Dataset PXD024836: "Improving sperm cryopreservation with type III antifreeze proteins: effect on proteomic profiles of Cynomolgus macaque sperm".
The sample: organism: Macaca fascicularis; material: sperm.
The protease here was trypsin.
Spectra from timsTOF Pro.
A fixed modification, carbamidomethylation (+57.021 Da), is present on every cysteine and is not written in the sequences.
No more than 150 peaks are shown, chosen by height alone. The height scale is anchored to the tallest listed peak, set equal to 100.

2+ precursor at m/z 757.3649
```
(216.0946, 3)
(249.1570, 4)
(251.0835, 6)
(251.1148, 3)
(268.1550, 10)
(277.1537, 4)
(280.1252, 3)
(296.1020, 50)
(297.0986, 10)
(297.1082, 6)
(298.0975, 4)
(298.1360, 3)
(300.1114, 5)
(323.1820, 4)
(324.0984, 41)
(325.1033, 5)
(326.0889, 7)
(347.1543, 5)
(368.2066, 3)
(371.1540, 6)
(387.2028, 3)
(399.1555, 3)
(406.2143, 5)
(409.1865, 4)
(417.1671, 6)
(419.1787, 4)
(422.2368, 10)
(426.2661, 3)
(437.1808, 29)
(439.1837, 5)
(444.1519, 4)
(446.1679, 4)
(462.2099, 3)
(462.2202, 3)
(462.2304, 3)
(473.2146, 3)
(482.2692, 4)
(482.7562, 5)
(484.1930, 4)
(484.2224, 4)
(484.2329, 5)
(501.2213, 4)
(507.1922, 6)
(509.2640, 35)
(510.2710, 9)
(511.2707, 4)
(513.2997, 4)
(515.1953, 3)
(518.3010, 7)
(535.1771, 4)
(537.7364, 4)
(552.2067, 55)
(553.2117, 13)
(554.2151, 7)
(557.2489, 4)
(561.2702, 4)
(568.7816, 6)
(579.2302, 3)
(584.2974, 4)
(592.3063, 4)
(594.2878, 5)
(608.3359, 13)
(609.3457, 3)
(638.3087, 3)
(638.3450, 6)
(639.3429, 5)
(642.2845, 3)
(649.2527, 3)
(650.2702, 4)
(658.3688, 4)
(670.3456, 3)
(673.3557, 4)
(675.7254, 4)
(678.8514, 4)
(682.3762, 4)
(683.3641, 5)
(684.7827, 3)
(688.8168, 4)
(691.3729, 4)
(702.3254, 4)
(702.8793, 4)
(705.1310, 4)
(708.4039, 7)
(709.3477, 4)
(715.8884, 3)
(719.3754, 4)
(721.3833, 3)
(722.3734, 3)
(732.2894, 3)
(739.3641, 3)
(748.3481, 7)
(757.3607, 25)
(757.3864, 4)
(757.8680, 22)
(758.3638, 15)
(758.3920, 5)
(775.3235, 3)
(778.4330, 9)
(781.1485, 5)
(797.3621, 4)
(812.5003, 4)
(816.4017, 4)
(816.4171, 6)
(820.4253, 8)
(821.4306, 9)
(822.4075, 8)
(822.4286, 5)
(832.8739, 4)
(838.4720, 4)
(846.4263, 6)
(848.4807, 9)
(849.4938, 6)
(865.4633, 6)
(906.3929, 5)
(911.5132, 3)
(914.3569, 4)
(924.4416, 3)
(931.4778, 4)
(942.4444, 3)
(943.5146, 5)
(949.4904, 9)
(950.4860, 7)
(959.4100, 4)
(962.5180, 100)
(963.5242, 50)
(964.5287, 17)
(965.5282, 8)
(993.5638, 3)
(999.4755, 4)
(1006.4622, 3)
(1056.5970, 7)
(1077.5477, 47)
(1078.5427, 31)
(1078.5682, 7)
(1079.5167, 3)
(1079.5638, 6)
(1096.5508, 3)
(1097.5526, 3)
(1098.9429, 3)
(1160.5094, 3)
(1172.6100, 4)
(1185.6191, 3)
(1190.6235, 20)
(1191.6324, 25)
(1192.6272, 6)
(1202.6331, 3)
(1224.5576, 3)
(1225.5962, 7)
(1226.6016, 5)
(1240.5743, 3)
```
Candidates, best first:
* CYLDPSAVVSFQK: 99%
Elemental formula: C68H104N16O21S
Monoisotopic mass: 1512.7283 Da
Neutral mass: 1512.715 Da
Fragment annotation: y3 422.2368 | y4 509.2640 | y5 608.3359 | y7 778.4330 | y8 865.4633 | y9 962.5180 | y10 1077.5477 | y11 1190.6235 | b2 324.0984 | b3 437.1808 | b4 552.2067 | b5 649.2527 | b8 906.3929 | y11-H2O 1172.6100 | b3-H2O 419.1787 | a2 296.1020 | a3 409.1865 | precursor-H2O++ 748.3481 | precursor++ 757.3607 | int(YL-CO) 249.1570 | int(YL) 277.1537 | int(DPSA) 371.1540 | int(VSFQ) 462.2304 | a2 M+1 297.1082 | b2 M+1 325.1033 | y4 M+1 510.2710 | y4 M+2 511.2707 | b4 M+1 553.2117 | b4 M+2 554.2151 | precursor++ M+1 757.8680 | precursor++ M+2 758.3638 | y9 M+1 963.5242 | y9 M+2 964.5287 | y9 M+3 965.5282 | y10 M+1 1078.5427 | y11 M+1 1191.6324 | y11 M+2 1192.6272